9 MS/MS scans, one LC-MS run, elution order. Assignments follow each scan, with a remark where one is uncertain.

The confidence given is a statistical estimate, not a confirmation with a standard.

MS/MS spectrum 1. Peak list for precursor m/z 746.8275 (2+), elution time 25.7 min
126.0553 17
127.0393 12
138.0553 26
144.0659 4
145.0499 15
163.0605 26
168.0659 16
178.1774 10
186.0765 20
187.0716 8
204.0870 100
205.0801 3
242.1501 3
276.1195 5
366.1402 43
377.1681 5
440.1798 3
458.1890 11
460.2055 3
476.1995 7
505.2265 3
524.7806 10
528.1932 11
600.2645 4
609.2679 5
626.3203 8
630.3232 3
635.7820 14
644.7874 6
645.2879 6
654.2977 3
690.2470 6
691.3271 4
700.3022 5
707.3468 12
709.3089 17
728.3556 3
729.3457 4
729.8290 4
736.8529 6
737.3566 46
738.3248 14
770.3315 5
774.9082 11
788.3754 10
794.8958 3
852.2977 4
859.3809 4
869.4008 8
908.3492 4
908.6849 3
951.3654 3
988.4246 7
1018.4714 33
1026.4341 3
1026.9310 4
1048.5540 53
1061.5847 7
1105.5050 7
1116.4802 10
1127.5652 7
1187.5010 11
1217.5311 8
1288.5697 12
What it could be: {"KESGEGAEAEGATAEG": "highly likely, 90%"}
Elemental formula: C58H93N17O29
Theoretical neutral mass: 1491.6325 Da
Intensity explained: 17%
Protein match: Myristoylated alanine-rich C-kinase substrate (Marcks, P26645)
Position in protein: 169-184
Measured neutral mass: 1491.640 Da
Specificity: one end was not made by the enzyme
Annotated peaks: 187.0716 = y2-H2O; 205.0801 = y2; 276.1195 = y3; 377.1681 = y4; 505.2265 = y6; 600.2645 = b13-H2O++; 609.2679 = b13++; 635.7820 = b14-H2O++; 644.7874 = b14++; 645.2879 = b14++ isotope; 700.3022 = b15-H2O++; 709.3089 = b15++; 770.3315 = b8-H2O; 859.3809 = b9; 988.4246 = b10; 1116.4802 = b12; 1217.5311 = b13; 1288.5697 = b14

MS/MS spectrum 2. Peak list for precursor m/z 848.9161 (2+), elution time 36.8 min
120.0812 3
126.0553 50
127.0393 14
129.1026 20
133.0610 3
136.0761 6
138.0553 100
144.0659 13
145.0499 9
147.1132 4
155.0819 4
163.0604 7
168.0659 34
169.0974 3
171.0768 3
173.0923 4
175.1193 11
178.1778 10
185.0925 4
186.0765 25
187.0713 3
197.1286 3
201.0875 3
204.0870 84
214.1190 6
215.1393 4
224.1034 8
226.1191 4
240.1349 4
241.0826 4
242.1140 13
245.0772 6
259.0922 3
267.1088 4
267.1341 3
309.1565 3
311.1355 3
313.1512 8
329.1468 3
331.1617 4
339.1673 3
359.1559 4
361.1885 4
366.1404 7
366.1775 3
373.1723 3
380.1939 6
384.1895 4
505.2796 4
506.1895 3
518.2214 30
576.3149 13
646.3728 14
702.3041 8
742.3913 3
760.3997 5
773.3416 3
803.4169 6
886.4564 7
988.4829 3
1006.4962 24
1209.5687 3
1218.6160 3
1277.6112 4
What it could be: {"ASTAAPVASPAAPSPGSSGGG": "more likely than not, 80%", "something else": "less likely, 20%"}
Measured neutral mass: 1695.818 Da
Annotated peaks: 133.0610 = y2; 242.1140 = b3-H2O; 313.1512 = b4-H2O; 331.1617 = b4; 384.1895 = b5-H2O; 518.2214 = y7; 702.3041 = y9; 773.3416 = y10; 1277.6112 = y16-H2O

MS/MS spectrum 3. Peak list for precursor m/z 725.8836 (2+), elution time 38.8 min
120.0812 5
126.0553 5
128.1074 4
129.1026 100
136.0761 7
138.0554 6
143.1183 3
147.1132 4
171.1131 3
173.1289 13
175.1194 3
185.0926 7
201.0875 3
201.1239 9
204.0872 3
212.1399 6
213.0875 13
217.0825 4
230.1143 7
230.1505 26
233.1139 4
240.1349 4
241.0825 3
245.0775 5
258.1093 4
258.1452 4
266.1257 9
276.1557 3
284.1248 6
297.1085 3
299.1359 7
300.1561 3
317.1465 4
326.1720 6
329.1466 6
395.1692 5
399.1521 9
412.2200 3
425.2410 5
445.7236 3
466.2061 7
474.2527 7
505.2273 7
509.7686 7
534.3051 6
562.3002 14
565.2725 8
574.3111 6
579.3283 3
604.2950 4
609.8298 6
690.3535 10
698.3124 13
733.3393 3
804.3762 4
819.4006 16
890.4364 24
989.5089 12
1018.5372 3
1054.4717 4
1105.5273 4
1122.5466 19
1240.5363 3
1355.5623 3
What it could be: {"VTKPDLVHQEAVD": "more likely than not, 65%", "something else": "less likely, 35%"}
Measured neutral mass: 1449.753 Da
Annotated peaks: 173.1289 = a2; 201.1239 = b2; 233.1139 = y2; 574.3111 = b10++; 609.8298 = b11++; 698.3124 = y6; 1105.5273 = y10-NH3; 1122.5466 = y10

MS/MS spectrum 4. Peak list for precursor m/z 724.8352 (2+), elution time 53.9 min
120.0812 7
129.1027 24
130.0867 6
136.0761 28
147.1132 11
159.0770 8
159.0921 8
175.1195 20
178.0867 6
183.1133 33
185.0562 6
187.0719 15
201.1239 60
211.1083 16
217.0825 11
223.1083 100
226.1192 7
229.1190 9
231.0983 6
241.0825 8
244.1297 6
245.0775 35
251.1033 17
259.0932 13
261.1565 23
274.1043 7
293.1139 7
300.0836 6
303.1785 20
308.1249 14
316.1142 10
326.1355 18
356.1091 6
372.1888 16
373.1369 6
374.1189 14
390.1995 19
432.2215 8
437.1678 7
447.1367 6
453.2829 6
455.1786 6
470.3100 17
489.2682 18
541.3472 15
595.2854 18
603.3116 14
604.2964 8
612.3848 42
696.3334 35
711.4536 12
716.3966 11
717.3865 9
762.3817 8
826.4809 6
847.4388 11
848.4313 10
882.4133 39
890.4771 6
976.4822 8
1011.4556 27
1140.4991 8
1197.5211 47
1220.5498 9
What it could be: {"EVDEQ[+0.9840]MLNVQ[+0.9840]NK": "highly likely, 95%"}
Elemental formula: C59H97N15O25S
Theoretical neutral mass: 1447.6501 Da
Intensity explained: 29%
Measured neutral mass: 1447.656 Da
Annotated peaks: 129.1027 = y1-H2O; 130.0867 = y1-NH3; 147.1132 = y1; 201.1239 = a2; 211.1083 = b2-H2O; 229.1190 = b2; 244.1297 = y2-NH3; 261.1565 = y2; 326.1355 = b3-H2O; 356.1091 = DEQ[+0.9840]-H2O internal; 372.1888 = y3-H2O; 374.1189 = DEQ[+0.9840] internal; 390.1995 = y3; 455.1786 = b4-H2O; 489.2682 = y4; 603.3116 = y5; 716.3966 = y6; 847.4388 = y7; 976.4822 = y8; 1220.5498 = y10

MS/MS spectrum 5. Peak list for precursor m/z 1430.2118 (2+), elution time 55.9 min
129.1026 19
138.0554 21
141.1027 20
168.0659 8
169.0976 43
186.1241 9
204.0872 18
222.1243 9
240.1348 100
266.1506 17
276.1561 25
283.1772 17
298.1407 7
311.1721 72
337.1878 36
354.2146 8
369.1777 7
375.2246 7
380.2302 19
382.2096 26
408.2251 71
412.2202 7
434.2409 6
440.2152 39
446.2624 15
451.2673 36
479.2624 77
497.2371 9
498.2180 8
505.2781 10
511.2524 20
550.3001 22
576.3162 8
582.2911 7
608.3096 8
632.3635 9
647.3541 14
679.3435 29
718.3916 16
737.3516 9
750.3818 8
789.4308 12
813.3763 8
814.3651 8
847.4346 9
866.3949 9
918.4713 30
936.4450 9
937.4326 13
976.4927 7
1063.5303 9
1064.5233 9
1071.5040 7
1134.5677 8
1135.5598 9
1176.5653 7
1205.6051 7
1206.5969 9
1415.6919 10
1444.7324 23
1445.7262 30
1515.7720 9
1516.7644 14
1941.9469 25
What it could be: {"APAPAAPAAAEPQ[+0.9840]AEAPAAAASSEQSVAVKE": "highly likely, 95%"}
Elemental formula: C122H195N33O46
Theoretical neutral mass: 2858.3934 Da
Intensity explained: 73%
Protein match: Brain acid soluble protein 1 (Basp1, Q91XV3)
Position in protein: 196-226
Measured neutral mass: 2858.409 Da
Annotated peaks: 141.1027 = a2; 169.0976 = b2; 222.1243 = b3-H2O; 240.1348 = b3; 266.1506 = PAP internal; 276.1561 = y2; 298.1407 = AEP internal; 311.1721 = APAA internal; 337.1878 = b4; 369.1777 = AAEP internal; 375.2246 = y3; 380.2302 = a5; 382.2096 = PAAAA internal; 408.2251 = b5; 440.2152 = PAAAE internal; 446.2624 = y4; 451.2673 = a6; 479.2624 = b6; 498.2180 = PQ[+0.9840]AEA internal; 505.2781 = PAPAAP internal; 576.3162 = b7; 632.3635 = y6; 647.3541 = b8; 718.3916 = b9; 789.4308 = b10; 918.4713 = b11; 976.4927 = y9; 1063.5303 = y10; 1134.5677 = y11; 1205.6051 = y12; 1415.6919 = b16; 1444.7324 = y15; 1445.7262 = y15 isotope; 1515.7720 = y16; 1516.7644 = y16 isotope; 1941.9469 = y20

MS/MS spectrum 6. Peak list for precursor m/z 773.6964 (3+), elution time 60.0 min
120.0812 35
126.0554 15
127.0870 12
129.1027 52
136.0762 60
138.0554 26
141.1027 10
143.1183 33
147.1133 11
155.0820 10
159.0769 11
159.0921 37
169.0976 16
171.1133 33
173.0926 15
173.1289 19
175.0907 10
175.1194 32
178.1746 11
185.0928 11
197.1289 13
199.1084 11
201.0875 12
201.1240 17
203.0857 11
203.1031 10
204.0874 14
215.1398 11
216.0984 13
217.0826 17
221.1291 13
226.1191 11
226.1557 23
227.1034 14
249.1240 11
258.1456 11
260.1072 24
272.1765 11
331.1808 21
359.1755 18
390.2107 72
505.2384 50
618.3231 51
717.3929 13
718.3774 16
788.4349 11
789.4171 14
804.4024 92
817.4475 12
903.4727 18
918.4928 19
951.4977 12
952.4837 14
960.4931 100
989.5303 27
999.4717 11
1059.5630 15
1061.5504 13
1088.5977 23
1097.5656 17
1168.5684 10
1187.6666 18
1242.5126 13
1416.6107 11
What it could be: {"VASEQ[+0.9840]SSHATC[+57.0215]TVGVWIDAGSR": "more likely than not, 75%", "something else": "less likely, 25%"}
Measured neutral mass: 2318.067 Da
Annotated peaks: 143.1183 = a2; 155.0820 = AT-H2O internal; 159.0769 = AS internal; 159.0921 = Imm-W; 171.1133 = b2; 173.0926 = AT internal; 173.1289 = TV-CO internal; 175.1194 = y1; 201.1240 = TV internal; 216.0984 = AGS internal; 217.0826 = SE internal; 258.1456 = b3; 390.2107 = y4; 505.2384 = y5; 618.3231 = y6; 804.4024 = y7; 903.4727 = y8; 960.4931 = y9; 1059.5630 = y10; 1242.5126 = b12-H2O; 1416.6107 = b14

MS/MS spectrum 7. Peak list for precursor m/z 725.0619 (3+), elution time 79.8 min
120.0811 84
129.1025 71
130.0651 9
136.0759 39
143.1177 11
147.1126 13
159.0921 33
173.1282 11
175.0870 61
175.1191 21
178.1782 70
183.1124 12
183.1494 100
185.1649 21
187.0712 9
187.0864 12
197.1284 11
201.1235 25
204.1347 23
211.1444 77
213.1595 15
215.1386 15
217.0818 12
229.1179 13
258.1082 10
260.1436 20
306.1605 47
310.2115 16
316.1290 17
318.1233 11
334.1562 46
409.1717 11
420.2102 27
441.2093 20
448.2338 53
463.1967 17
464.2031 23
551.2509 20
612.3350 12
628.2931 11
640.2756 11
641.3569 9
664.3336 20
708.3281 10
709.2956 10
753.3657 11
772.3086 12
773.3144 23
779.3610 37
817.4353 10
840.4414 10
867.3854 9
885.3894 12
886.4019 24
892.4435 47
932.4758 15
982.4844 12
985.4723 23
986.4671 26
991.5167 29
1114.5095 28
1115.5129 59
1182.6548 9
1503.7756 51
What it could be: no confident match
Measured neutral mass: 2172.164 Da

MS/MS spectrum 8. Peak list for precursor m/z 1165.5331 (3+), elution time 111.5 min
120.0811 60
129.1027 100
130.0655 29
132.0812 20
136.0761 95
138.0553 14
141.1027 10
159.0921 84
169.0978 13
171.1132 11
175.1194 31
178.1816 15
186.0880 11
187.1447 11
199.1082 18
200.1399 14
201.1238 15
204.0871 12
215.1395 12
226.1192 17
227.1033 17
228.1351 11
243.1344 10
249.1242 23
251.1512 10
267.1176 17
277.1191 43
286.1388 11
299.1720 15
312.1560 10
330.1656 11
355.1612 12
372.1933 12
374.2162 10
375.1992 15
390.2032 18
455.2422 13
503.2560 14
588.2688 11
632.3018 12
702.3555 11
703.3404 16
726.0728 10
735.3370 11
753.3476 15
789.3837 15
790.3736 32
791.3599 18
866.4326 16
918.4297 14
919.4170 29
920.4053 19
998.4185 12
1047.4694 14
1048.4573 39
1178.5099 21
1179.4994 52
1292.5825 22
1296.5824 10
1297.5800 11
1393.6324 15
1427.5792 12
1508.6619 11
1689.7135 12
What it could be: {"EFIFSELLANLYSC[+57.0215]GDQNTLMEESAEQAQ[+0.9840]R": "about even, 50%", "EFIFSELLANLYSC[+57.0215]GDQNTLMEESAEQ[+0.9840]AQR": "about even, 45%"}
Same sequence; the site is what is uncertain.
Measured neutral mass: 3493.577 Da
Annotated peaks (best match): 120.0811 = Imm-F; 136.0761 = Imm-Y; 175.1194 = y1; 186.0880 = AN internal; 187.1447 = TL-CO internal; 200.1399 = NL-CO internal; 215.1395 = TL internal; 228.1351 = NL internal; 243.1344 = EL internal; 249.1242 = a2; 277.1191 = b2; 299.1720 = LAN internal; 312.1560 = SEL-H2O internal; 330.1656 = SEL internal; 372.1933 = b3-H2O; 375.1992 = y3; 390.2032 = b3; 503.2560 = y4; 632.3018 = y5; 703.3404 = y6; 735.3370 = b6-H2O; 753.3476 = b6; 790.3736 = y7; 866.4326 = b7; 919.4170 = y8; 1048.4573 = y9; 1179.4994 = y10; 1292.5825 = y11; 1393.6324 = y12

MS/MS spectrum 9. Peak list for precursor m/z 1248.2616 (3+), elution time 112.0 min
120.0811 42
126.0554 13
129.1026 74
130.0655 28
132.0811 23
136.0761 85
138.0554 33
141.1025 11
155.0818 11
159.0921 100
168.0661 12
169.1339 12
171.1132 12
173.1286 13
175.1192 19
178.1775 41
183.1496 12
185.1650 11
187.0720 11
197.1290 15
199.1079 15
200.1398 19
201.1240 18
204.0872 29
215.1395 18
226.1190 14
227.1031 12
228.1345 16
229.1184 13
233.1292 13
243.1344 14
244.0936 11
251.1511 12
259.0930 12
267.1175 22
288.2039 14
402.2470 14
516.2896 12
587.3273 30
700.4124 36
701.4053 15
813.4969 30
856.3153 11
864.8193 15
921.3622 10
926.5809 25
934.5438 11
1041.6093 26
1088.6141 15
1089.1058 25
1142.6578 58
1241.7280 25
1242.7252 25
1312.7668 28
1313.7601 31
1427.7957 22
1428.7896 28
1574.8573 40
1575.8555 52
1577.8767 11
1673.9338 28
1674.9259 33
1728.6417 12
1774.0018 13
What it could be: {"EIYC[+57.0215]HM[+15.9949]TC[+57.0215]ATDTN[+0.9840]NIQVVFDAVTDIIIANNLR picked at isotope +1": "more likely than not, 80%", "EIYC[+57.0215]HM[+15.9949]TC[+57.0215]ATDTNN[+0.9840]IQ[+0.9840]VVFDAVTDIIIANNLR": "less likely, 5%", "something else": "less likely, 15%"}
Measured neutral mass: 3741.763 Da (M+1 peak)
Annotated peaks (best match): 120.0811 = Imm-F; 136.0761 = Imm-Y; 171.1132 = AV internal; 173.1286 = VT-CO internal; 175.1192 = y1; 187.0720 = DA internal; 200.1398 = NI-CO internal; 201.1240 = VT internal; 215.1395 = a2; 228.1345 = NI internal; 229.1184 = DI internal; 243.1344 = b2; 288.2039 = y2; 402.2470 = y3; 516.2896 = y4; 587.3273 = y5; 700.4124 = y6; 813.4969 = y7; 856.3153 = b14-NH3++; 864.8193 = b14++; 921.3622 = b15++; 926.5809 = y8; 1041.6093 = y9; 1142.6578 = y10; 1241.7280 = y11; 1242.7252 = y11 isotope; 1312.7668 = y12; 1313.7601 = y12 isotope; 1427.7957 = y13; 1428.7896 = y13 isotope; 1574.8573 = y14; 1575.8555 = y14 isotope; 1673.9338 = y15; 1674.9259 = y15 isotope; 1728.6417 = b14

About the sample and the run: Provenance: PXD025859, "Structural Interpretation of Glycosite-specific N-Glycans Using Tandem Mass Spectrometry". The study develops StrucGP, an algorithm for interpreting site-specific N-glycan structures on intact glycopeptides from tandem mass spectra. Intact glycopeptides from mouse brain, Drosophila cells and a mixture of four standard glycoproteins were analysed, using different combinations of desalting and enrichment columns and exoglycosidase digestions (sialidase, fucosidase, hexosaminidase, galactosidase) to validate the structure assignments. Conditions of this sample: organism: Mus musculus; material: brain; treatment: sialidase. Cleaved with trypsin. Which instrument and fragmentation? Orbitrap Fusion Lumos and HCD.